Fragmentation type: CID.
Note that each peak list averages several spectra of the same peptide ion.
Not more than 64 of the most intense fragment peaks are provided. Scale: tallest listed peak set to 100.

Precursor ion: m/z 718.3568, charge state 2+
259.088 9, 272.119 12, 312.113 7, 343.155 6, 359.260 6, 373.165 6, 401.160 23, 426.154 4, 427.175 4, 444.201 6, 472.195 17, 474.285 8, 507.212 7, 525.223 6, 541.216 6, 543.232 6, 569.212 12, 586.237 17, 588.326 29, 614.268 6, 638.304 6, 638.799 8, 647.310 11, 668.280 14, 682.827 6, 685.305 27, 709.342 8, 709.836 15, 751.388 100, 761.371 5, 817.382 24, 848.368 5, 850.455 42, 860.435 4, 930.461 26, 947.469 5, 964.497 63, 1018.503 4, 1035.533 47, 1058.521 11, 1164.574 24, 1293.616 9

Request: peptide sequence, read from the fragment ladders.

The uncharged mass of the precursor at m/z 718.3568 (2+) is 1434.699 Da.

Here is the y series, read from the C-terminus and starting from water plus a proton (19.018):
y? 359.260: +340.242 = an open gap
y? 474.285: +115.025 = D
y? 588.326: +114.041 = N
y? 751.388: +163.062 = Y
y? 850.455: +99.067 = V
y? 964.497: +114.042 = N
y? 1035.533: +71.036 = A
y? 1164.574: +129.041 = E
y? 1293.616: +129.042 = E
Mass difference, last y ion to MH+: 142.09 = tentatively A + A

The b-ion series, read from the N-terminus, with a start of 1.007 (one proton):
b? 272.119: +271.112 = maybe D + R; order not shown
b? 401.160: +129.041 = E
b? 472.195: +71.035 = A
b? 586.237: +114.042 = N
b? 685.305: +99.068 = V
b? 848.368: +163.063 = Y

These singly charged ions give only part of the sequence: {142.09}EEANVYND{340.242}.

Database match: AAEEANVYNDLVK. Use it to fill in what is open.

AA weighs 142.074, for the gap of 142.09.
LVK weighs 340.247, for the gap of 340.242.
Whole peptide: calculated 1434.699 Da, measured 1434.699.

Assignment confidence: almost certain
Annotated peaks:
internal-EE	259.088
b3	272.119
internal-NDL	343.155
y3	359.260
a4	373.165
b4	401.160
a5	444.201
b5	472.195
y4	474.285
b6-NH3	569.212
b6	586.237
y5	588.326
y11-H2O++	638.304
y11-NH3++	638.799
y11++	647.310
b7-NH3	668.280
y12++	682.827
b7	685.305
precursor-H2O++	709.342
precursor-NH3++	709.836
y6	751.388
b8	848.368
y7	850.455
y8-NH3	947.469
y8	964.497
y9-NH3	1018.503
y9	1035.533
y10	1164.574
y11	1293.616